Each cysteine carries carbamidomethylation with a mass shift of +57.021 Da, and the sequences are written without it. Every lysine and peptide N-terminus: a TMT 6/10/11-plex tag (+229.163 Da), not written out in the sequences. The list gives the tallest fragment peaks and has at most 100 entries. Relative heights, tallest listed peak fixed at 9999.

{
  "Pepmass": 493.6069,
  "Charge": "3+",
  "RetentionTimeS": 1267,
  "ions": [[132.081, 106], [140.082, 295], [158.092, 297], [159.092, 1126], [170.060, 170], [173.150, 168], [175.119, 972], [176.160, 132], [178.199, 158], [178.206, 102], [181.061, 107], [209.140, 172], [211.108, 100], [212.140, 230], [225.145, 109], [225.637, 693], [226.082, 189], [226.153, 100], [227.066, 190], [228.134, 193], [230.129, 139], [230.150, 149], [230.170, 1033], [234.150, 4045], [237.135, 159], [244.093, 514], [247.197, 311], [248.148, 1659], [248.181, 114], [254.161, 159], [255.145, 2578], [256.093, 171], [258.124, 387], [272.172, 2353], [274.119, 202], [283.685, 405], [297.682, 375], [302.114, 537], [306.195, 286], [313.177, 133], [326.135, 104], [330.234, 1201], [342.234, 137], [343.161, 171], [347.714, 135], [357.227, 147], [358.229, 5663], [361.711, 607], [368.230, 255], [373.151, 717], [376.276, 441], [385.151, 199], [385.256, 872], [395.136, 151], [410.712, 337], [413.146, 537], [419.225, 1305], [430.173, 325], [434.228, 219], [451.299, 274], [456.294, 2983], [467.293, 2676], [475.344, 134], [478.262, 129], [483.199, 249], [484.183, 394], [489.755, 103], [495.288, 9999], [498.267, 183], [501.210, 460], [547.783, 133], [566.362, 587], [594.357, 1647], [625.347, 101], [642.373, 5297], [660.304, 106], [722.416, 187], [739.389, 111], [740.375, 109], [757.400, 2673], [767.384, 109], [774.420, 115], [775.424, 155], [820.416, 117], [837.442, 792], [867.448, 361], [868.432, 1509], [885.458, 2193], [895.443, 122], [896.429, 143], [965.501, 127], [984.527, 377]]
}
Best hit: QHVQDWAIPR - 0.99
Modified residues: only the fixed ones
Formula: C64[13C]4H104N19[15N]O17
Calculated monoisotopic mass: 1477.7993 Da
Error: -0.3 ppm
Backbone bonds with an ion: 9 of 9
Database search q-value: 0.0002
Protein: L-gulonolactone oxidase (Gulo, P58710)
Position in protein: 304-313
Protein's organism: Mus musculus
Precursor neutral mass: 1477.799 Da
Residues whose order the peaks leave open: none
Interpreted peaks:
| m/z | ion |
|---|---|
| 158.092 | y1-NH3 |
| 159.092 | W immonium |
| 175.119 | y1 |
| 209.140 | internal HV-CO |
| 228.134 | internal VQ |
| 230.129 | internal WA-CO |
| 230.170 | whole tag |
| 237.135 | internal HV |
| 244.093 | internal QD |
| 248.148 | b2^2 |
| 254.161 | y2-H2O |
| 255.145 | y2-NH3 |
| 258.124 | internal WA |
| 272.172 | y2 |
| 274.119 | internal DW-CO |
| 297.682 | b3^2 |
| 302.114 | internal DW |
| 313.177 | y5-NH3^2 |
| 330.234 | a1 |
| 343.161 | internal VQD |
| 358.229 | b1 |
| 361.711 | b4^2 |
| 368.230 | y3-NH3 |
| 373.151 | internal DWA |
| 385.256 | y3 |
| 410.712 | b5-NH3^2 |
| 419.225 | b5^2 |
| 430.173 | internal QDW |
| 434.228 | y7-H2O^2 |
| 456.294 | y4 |
| 467.293 | a2 |
| 478.262 | b2-NH3 |
| 495.288 | b2 |
| 501.210 | internal QDWA |
| 547.783 | b7^2 |
| 566.362 | a3 |
| 594.357 | b3 |
| 625.347 | y5-NH3 |
| 642.373 | y5 |
| 722.416 | b4 |
| 739.389 | y6-H2O |
| 740.375 | y6-NH3 |
| 757.400 | y6 |
| 820.416 | b5-NH3 |
| 837.442 | b5 |
| 867.448 | y7-H2O |
| 868.432 | y7-NH3 |
| 885.458 | y7 |
| 984.527 | y8 |

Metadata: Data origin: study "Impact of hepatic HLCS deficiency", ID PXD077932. Species sampled: Mus musculus. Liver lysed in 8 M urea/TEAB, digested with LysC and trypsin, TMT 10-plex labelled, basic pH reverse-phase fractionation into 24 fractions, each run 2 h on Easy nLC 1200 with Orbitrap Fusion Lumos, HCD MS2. Experimental condition: run type: fraction series; material: liver; genotype: Hlcs floxed; time: 24 h fasted; tmt mix: eGFP-injected control and iCre-injected Hlcs liver knockout; fraction: 1. Proteolysis was carried out with trypsin. Fragmentation: HCD; instrument: Orbitrap Fusion Lumos.